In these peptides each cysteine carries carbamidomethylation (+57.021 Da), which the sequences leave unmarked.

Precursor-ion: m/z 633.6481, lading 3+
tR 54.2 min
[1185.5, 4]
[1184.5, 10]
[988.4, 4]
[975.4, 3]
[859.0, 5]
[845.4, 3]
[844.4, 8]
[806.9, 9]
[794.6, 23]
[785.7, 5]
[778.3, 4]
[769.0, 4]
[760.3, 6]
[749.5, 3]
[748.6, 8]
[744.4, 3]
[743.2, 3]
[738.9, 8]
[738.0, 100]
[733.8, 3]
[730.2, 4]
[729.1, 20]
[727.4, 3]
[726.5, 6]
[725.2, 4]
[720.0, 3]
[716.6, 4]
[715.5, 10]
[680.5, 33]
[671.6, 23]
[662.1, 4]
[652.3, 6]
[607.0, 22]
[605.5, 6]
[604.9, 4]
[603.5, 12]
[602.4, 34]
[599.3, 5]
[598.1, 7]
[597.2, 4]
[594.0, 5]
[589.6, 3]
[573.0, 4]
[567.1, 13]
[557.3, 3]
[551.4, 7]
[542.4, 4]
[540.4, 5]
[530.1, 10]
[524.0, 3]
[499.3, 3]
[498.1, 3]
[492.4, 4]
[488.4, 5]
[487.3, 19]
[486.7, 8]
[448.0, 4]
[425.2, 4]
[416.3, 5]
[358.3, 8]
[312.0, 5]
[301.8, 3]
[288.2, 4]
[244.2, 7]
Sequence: [Gln->pyro-Glu]-QAELDEEEKEIDAKLR
Reliability: 0.99
Modifications: cyclisation to pyroglutamate on the N-terminus | Calculated mass: 1897.9269 Da | Precursor error: -2.3 ppm | Share of listed intensity explained: 71% | Bond coverage: 11 of 15 | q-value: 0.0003 | Measured neutral mass: 1897.922 Da | Order not shown by the fragments: Q1-A2, E8-K9, L15-R16
Explained peaks: 738.0 is y12^2 | 602.4 is y5 | 680.5 is y11^2 | 794.6 is y13^2 | 671.6 is y11-H2O^2 | 607.0 is y10-H2O^2 | 729.1 is y12-H2O^2 | 487.3 is y4 | 567.1 is y14-H2O^3 | 603.5 is y5+i | 530.1 is y13^3 | 715.5 is y6 | 1184.5 is b10 | 844.4 is y7 | 358.3 is y6^2 | 244.2 is y4^2 | 551.4 is y9^2 | 652.3 is b6-NH3 | 312.0 is b3 | 540.4 is b5 | 488.4 is y4+i | 416.3 is y3 | 859.0 is y14^2 | 716.6 is y6+i | 1185.5 is b10+i | 425.2 is b4 | 288.2 is y2 | 845.4 is y7+i

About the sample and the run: Species listed for the study: Mus musculus and Rattus norvegicus. Brain or neuron membrane fractions solubilized in CL-91, affinity-purified, run briefly on SDS-PAGE, lanes cut in two sections, in-gel trypsin digest; nanoLC C18, acetic acid/acetonitrile gradient, Orbitrap Elite (CID top10) or Q Exactive HF-X (HCD top25), positive mode. Experimental condition: material: brain membrane fraction; genotype: NRX3 knockout; treatment: affinity purification with anti-NRX3; method: Orbitrap Elite, CID top10. Proteolysis was carried out with trypsin. Peptides were fragmented with CID. Fragment masses are of low resolution, good to about 0.5 m/z.